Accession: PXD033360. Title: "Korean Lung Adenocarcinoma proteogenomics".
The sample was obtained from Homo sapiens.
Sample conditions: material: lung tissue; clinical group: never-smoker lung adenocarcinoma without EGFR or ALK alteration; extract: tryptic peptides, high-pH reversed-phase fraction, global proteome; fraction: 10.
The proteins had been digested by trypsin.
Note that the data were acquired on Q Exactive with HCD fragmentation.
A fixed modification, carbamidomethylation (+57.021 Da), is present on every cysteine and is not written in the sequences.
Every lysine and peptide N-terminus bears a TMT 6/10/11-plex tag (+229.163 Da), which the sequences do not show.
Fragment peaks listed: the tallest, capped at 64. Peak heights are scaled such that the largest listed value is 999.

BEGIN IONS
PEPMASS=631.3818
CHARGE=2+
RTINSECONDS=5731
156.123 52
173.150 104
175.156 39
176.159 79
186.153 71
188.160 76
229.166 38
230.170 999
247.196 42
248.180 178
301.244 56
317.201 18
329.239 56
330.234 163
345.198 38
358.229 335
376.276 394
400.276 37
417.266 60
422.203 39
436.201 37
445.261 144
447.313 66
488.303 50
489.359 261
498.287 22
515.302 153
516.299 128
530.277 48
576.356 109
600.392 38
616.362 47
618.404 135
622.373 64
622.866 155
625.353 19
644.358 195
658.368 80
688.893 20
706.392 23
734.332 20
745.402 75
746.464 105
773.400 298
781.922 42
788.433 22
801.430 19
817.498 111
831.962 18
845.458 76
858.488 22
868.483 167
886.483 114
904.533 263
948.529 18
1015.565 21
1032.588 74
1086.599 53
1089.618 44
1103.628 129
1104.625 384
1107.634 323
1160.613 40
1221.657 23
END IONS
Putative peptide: QSAQELK
Conf.: 99%
Modified residues: only the fixed ones; Monoisotopic mass: 1260.7443 Da; Precursor mass error: +3.7 ppm; Bond coverage: 6 of 6; Species: Homo sapiens; Precursor neutral mass: 1260.749 Da
Fragment annotation:
230.170	cleaved tag
330.234	a1
358.229	b1
376.276	y1
417.266	a2
445.261	b2
488.303	a3
489.359	y2
498.287	b3-H2O
516.299	b3
600.392	y3-H2O
616.362	a4
618.404	y3
622.373	precursor-H2O²⁺
622.866	precursor-NH3²⁺
644.358	b4
745.402	a5
746.464	y4
773.400	b5
817.498	y5
858.488	a6
886.483	b6
904.533	y6
Probably mixed in: VADSSKGPDEAK [z=3] - b2 400.276, y2 447.313, b3 515.302, y3 576.356, y5 788.433, y6 845.458